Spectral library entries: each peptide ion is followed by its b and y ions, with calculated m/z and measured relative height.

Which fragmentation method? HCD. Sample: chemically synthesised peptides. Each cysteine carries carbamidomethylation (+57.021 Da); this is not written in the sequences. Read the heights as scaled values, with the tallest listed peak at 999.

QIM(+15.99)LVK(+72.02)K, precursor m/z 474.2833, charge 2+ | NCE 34
147.113	355	y1
242.150	34	b2
347.229	999	y2
353.712	39	y5²⁺
389.185	29	b3
446.297	534	y3
559.381	410	y4
706.417	344	y5
819.501	28	y6

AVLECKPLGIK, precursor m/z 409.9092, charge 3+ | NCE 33
147.113	507	y1
159.113	37	y3²⁺
171.113	337	b2
260.197	112	y2
317.218	221	y3
328.229	42	y6²⁺
408.244	175	y7²⁺
430.302	99	y4
472.765	46	y8²⁺
527.355	999	y5
529.307	117	y9²⁺
655.450	184	y6
815.481	345	y7
944.523	210	y8

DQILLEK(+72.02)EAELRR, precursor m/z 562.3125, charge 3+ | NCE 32
175.119	288	y1
222.656	8	y3²⁺
244.093	774	b2
287.177	8	y4²⁺
322.696	7	y5²⁺
331.220	24	y2
357.177	118	b3
444.304	64	y3
470.261	32	b4
487.275	41	y7²⁺
521.277	24	b8²⁺
551.796	144	y8²⁺
573.347	14	y4
583.345	18	b5
608.338	525	y9²⁺
644.384	8	y5
664.880	999	y10²⁺
721.422	965	y11²⁺
785.452	28	y12²⁺
912.504	27	b7
1102.585	26	y8

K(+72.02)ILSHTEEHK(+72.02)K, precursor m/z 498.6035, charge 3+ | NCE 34
147.113	239	y1
314.207	366	b2
326.195	152	b5²⁺
347.229	680	y2
376.719	60	b6²⁺
427.292	65	b3
441.240	64	b7²⁺
484.288	254	y3
490.743	901	y7²⁺
534.259	942	y8²⁺
574.291	94	b9²⁺
590.801	999	y9²⁺
613.330	186	y4
647.344	341	y10²⁺
742.373	258	y5
843.421	881	y6
980.480	125	y7
1067.512	248	y8

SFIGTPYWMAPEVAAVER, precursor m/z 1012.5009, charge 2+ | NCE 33
175.119	999	y1
235.108	266	b2
304.162	51	y2
348.192	85	b3
403.230	32	y3
405.213	71	b4
474.267	48	y4
545.304	83	y5
644.373	92	y6
870.468	967	y8
895.451	45	y16²⁺
941.505	611	y9
968.985	982	y17²⁺
1072.546	612	y10
1258.625	412	y11
1421.688	121	y12
1518.741	972	y13
1676.810	104	y15

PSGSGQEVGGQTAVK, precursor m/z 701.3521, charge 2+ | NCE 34
147.113	639	y1
185.092	346	b2
242.114	152	b3
246.181	333	y2
317.218	126	y3
329.146	228	b4
386.167	50	b5
418.266	240	y4
514.226	211	b6
603.346	178	y6
643.268	326	b7
660.367	999	y7
742.337	252	b8
759.436	669	y8
888.479	578	y9
984.438	104	b11
1016.537	151	y10
1073.559	423	y11
1085.486	75	b12
1156.523	92	b13
1160.591	169	y12
1217.612	453	y13
1304.644	520	y14

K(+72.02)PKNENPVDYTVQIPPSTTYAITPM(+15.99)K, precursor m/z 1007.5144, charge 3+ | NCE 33
147.113	129	y1
298.176	70	b2
391.201	247	y3
392.203	106	b6²⁺
440.730	192	b7²⁺
492.249	163	y4
540.314	77	b4
547.777	156	b9²⁺
629.309	85	b10²⁺
661.837	655	y12²⁺
669.357	103	b5
679.833	200	b11²⁺
783.400	476	b6
979.521	223	b8
1094.548	318	b9
1128.561	110	y10
1225.613	150	y11
1257.611	170	b10
1322.666	999	y12
1358.659	157	b11
1457.727	154	b12
1585.786	131	b13
1698.870	105	b14

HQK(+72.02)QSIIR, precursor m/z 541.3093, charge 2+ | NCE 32
175.119	470	y1
266.125	636	b2
288.203	69	y2
397.711	15	b6²⁺
401.287	42	y3
408.751	20	y6²⁺
466.241	87	b3
472.780	134	y7²⁺
488.319	200	y4
594.299	79	b4
616.378	306	y5
681.331	68	b5
794.416	98	b6
816.494	990	y6
907.500	63	b7
944.552	999	y7

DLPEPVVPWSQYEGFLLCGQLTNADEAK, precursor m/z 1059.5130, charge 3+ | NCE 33
147.113	437	y1
218.150	321	y2
229.118	272	b2
324.153	173	y6²⁺
326.171	172	b3
462.219	293	y4
533.257	337	y5
647.299	453	y6
748.347	802	y7
750.403	336	b7
861.431	366	y8
1033.535	140	b9
1046.511	621	y10
1206.542	999	y11
1319.626	516	y12
1636.800	138	y15
1765.843	154	y16

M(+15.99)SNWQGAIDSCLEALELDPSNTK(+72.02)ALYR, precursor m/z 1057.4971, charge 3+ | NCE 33
175.119	198	y1
235.075	85	b2
261.655	20	y4²⁺
338.182	119	y2
349.118	85	b3
451.266	37	y3
522.303	70	y4
535.197	102	b4
561.301	168	y9²⁺
663.255	105	b5
722.420	45	y5
791.314	103	b7
823.467	46	y6
896.460	35	y15²⁺
904.398	78	b8
937.510	46	y7
1019.425	46	b9
1024.542	121	y8
1121.595	999	y9
1236.622	297	y10
1349.706	137	y11
1478.749	95	y12
1591.833	34	y13

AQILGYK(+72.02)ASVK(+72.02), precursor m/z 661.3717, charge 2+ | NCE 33
200.103	22	b2
313.187	913	b3
426.271	154	b4
476.271	150	y4
483.293	168	b5
839.451	161	y6
896.472	999	y7
1009.556	638	y8

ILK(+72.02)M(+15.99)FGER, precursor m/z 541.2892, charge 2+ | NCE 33
175.119	991	y1
227.175	213	b2
304.162	29	y2
361.183	202	y3
427.292	162	b3
428.205	295	y6²⁺
484.747	208	y7²⁺
508.251	497	y4
574.327	24	b4
655.287	657	y5
855.403	999	y6
968.487	418	y7

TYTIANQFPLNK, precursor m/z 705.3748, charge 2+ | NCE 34
147.113	103	y1
261.156	240	y2
265.118	418	b2
366.166	241	b3
374.240	78	y3
471.293	999	y4
479.250	18	b4
618.361	200	y5
746.420	41	y6
792.389	23	b7
860.462	190	y7
931.500	460	y8
1044.584	166	y9
1145.631	254	y10